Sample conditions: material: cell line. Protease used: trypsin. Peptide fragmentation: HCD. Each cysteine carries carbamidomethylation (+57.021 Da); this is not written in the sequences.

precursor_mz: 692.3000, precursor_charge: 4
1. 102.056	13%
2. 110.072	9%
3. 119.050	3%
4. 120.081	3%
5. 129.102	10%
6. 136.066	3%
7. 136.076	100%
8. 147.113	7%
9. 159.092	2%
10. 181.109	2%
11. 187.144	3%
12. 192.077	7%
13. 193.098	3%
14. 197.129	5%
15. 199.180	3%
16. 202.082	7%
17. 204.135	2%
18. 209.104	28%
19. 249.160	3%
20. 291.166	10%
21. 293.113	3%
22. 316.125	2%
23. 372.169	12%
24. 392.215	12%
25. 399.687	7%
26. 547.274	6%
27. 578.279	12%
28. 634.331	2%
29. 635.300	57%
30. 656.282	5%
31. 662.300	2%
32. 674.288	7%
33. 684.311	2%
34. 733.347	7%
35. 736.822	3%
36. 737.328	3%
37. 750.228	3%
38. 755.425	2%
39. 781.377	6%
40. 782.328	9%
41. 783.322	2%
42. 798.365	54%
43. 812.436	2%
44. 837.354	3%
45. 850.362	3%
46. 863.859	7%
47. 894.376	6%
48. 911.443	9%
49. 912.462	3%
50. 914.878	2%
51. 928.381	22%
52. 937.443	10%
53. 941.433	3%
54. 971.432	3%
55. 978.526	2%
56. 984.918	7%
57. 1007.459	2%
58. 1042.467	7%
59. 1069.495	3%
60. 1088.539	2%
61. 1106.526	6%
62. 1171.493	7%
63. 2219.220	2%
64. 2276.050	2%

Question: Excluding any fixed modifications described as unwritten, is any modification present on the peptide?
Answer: The answer is no.

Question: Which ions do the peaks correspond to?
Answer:
102.056 immonium E
110.072 immonium H
129.102 y1-H2O
136.076 immonium Y
147.113 y1
181.109 a2
204.135 y2
209.104 b2
291.166 y3
293.113 int YE
372.169 b3
392.215 y4
399.687 y8(2+)
578.279 y6
635.300 y7
656.282 b7-H2O
674.288 b7
782.328 b14(2+)
798.365 y8
837.354 b8
863.859 b15(2+)
894.376 b9
911.443 y9
928.381 b16(2+)
984.918 b17(2+)
1007.459 b10
1106.526 b11

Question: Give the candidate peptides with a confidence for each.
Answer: AHYGSSAYGLVHCCYEIYGGETSGK 0.90

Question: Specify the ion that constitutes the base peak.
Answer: The ion observed at m/z 136.076 is immonium Y. It represents the immonium ion of tyrosine.

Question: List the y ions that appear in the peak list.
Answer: y1, y2, y3, y4, y6, y7, y8 and y9.

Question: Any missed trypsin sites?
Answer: None were missed.

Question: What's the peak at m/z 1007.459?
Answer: The peak at m/z 1007.459 comes from b10, that is, the first 10 residues (AHYGSSAYGL), charge 1+.